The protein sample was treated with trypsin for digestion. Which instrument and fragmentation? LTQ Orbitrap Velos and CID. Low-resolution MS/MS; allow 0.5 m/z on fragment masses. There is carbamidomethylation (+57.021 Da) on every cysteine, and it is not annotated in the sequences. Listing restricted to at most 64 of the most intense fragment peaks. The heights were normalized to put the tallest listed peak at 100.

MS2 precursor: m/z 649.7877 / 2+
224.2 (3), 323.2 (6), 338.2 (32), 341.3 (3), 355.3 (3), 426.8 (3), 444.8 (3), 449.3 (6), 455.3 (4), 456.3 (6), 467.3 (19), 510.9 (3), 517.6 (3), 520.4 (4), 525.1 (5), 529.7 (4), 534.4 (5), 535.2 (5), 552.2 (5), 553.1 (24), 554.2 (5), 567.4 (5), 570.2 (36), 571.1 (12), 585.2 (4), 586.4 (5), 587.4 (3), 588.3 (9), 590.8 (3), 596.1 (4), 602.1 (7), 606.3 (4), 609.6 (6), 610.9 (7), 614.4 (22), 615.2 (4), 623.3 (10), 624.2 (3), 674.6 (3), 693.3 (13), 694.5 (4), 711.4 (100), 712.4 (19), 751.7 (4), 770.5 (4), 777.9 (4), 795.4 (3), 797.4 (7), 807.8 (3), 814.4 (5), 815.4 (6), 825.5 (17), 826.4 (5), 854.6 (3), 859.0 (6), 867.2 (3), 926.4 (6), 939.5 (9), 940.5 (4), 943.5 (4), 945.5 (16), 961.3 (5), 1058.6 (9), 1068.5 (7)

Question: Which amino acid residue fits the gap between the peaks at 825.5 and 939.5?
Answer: gap=114.0; residue=asparagine (N); residue mass=114.0

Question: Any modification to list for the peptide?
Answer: No, none.

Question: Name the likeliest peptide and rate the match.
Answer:
1. ETENNPFEYR, probability 0.99

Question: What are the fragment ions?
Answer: 338.2 (y2) | 449.3 (y3-H2O) | 456.3 (b4-H2O) | 467.3 (y3) | 570.2 (b5-H2O) | 571.1 (b5-H2O isotope) | 588.3 (b5) | 614.4 (y4) | 615.2 (y4 isotope) | 693.3 (y5-H2O) | 694.5 (y5-H2O isotope) | 711.4 (y5) | 712.4 (y5 isotope) | 814.4 (b7-H2O) | 815.4 (b7-NH3) | 825.5 (y6) | 826.4 (y6 isotope) | 939.5 (y7) | 940.5 (y7 isotope) | 943.5 (b8-H2O) | 1068.5 (y8)